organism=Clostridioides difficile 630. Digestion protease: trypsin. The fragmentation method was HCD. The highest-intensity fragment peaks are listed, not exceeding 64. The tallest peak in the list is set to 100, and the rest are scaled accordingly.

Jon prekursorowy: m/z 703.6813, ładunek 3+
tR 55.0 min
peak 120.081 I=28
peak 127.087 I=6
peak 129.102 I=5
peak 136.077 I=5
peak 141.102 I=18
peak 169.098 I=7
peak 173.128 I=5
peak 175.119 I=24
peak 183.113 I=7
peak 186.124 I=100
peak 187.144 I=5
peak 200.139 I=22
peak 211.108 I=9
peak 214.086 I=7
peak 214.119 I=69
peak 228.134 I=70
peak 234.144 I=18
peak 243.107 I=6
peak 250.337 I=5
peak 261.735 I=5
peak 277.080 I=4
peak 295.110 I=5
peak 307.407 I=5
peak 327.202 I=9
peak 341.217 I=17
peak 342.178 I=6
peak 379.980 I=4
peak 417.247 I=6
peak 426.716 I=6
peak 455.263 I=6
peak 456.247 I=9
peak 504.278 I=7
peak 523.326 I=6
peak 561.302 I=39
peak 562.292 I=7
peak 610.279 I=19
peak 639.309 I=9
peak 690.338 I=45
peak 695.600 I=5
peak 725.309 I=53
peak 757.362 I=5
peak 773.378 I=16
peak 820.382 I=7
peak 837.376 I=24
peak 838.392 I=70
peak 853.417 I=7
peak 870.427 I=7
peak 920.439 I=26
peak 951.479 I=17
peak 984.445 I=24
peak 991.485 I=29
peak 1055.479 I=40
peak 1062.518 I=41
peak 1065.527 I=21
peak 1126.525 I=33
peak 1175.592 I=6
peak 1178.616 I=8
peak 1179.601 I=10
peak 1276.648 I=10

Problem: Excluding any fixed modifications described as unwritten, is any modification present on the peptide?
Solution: Yes, list oxidation on M13.

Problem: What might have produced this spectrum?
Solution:
1. NVIEANQTLAAFM(ox)EGSLER (very high, 99%)

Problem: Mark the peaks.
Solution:
120.081 imm F
175.119 y1
186.124 a2
214.119 b2
243.107 int NQ
295.110 int FM(ox)
327.202 b3
417.247 y3
456.247 b4
504.278 y4
561.302 y5
690.338 y6
773.378 y7-CH4SO
837.376 y7
853.417 b8-NH3
870.427 b8
984.445 y8
991.485 y9-CH4SO
1055.479 y9
1062.518 y10-CH4SO
1126.525 y10
1276.648 y12-CH4SO

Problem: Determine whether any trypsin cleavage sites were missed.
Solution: It has none.

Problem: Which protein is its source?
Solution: PTS system, glucose-specific IIBC component (ptsG-BC, Q183A0), residues 200 to 218.

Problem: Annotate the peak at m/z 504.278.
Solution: The peak at m/z 504.278 is y4: the last 4 residues (SLER), charge 1+.